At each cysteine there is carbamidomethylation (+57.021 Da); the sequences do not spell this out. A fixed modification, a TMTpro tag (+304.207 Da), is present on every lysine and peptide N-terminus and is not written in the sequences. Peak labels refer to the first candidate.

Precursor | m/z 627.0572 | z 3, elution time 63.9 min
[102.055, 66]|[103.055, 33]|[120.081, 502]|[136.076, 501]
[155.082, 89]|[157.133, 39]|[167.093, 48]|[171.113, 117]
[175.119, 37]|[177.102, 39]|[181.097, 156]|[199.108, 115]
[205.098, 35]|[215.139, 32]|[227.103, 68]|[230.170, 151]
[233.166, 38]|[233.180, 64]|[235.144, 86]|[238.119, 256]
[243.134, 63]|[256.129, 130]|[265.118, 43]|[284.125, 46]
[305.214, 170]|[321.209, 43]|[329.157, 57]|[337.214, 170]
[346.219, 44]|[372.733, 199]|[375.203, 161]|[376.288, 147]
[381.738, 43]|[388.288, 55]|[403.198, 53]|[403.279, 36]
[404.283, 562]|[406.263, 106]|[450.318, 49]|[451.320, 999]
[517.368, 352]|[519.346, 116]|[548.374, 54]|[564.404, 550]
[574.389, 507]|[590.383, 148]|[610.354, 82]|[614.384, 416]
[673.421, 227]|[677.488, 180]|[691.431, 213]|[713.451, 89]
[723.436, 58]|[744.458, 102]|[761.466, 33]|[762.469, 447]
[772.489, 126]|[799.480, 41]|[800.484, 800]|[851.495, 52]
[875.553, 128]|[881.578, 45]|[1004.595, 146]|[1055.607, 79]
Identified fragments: 102.055 = E immonium | 120.081 = F immonium | 155.082 = internal GP | 171.113 = internal IG | 177.102 = internal GF-CO | 181.097 = internal PT-H2O | 199.108 = internal PT | 205.098 = internal GF | 227.103 = internal PE | 238.119 = internal PTG-H2O | 256.129 = internal PTG | 284.125 = internal GPE | 305.214 = whole tag | 376.288 = a1 | 403.198 = internal PTGF | 404.283 = b1 | 451.320 = y1 | 517.368 = b2 | 564.404 = y2 | 574.389 = b3 | 677.488 = y3 | 772.489 = a5 | 800.484 = b5 | 881.578 = y5 | 1055.607 = b8
Top hit: VIGPEPTGFLLK
Est. probability: 0.99
Lower-ranked matches: none found
PTMs: only the fixed ones | Formula: C77[13C]14H149N15[15N]4O22 | Calculated mass: 1878.1476 Da | Precursor mass error: +1.2 ppm | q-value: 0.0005 | Residues whose order the peaks leave open: P4-E5, P6-T7
Probable co-eluting peptide: TIATALEYVYK, 3+, precursor 627.37. Ions: 519.346 = b2 | 590.383 = b3 | 614.384 = y2 | 691.431 = b4 | 713.451 = y3 | 762.469 = b5 | 875.553 = b6 | 1004.595 = b7

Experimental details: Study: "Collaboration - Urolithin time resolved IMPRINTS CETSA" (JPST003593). The sample was sourced from Homo sapiens. Conditions of this sample: strain: HEK293; material: cells; fraction: 18. Proteolytic enzyme: trypsin. The spectra come from Q Exactive, and fragmentation was by HCD.